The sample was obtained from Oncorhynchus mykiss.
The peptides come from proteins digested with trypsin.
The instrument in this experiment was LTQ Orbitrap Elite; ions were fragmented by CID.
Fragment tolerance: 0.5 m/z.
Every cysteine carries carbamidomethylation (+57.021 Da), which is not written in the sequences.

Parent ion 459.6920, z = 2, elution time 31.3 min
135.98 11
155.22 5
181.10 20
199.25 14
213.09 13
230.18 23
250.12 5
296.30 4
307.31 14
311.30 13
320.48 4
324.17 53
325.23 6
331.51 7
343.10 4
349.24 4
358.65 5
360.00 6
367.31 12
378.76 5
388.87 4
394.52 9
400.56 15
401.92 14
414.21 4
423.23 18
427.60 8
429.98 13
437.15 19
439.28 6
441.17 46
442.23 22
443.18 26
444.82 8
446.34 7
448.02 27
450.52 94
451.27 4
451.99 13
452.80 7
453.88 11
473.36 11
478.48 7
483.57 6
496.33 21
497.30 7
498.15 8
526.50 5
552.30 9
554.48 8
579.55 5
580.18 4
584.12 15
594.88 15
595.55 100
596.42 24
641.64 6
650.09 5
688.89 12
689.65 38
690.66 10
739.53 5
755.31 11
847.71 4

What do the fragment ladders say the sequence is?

The neutral mass calculated from the precursor m/z 459.6920 and charge 2+ is 917.369 Da.

Reading from the C-terminal end, the y series starts at water plus a proton (19.018):
y2 230.18: +211.16 = possibly N + P (order not shown)
y3 367.31: +137.13 = H
y4 496.33: +129.02 = E
y5 595.55: +99.22 = V
y6 755.31: +159.76 = C(+57.02)
Last y -> MH+ (whole peptide): 163.07 = Y

b series (read from the N-terminus; start 1.007, a proton):
b2 324.17: +323.16 = possibly C(+57.02) + Y, or H + W (order not shown)
b3 423.23: +99.06 = V
b4 552.30: +129.07 = E
Step from the final b ion to the whole peptide (MH+ - H2O): 348.07 = an unresolved gap

Putting the steps together: YCVEH[211.16 Da]. This is not a full sequence.

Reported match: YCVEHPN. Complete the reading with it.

211.16 = PN (calculated 211.096)
The whole peptide comes to 917.370 Da, against 917.369 measured.

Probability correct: 98%
Ion assignments: 213.09 = y2-NH3, 230.18 = y2, 296.30 = a2, 324.17 = b2, 349.24 = y3-H2O, 367.31 = y3, 423.23 = b3, 450.52 = precursor-H2O++, 496.33 = y4, 497.30 = y4 isotope, 552.30 = b4, 595.55 = y5, 596.42 = y5 isotope, 755.31 = y6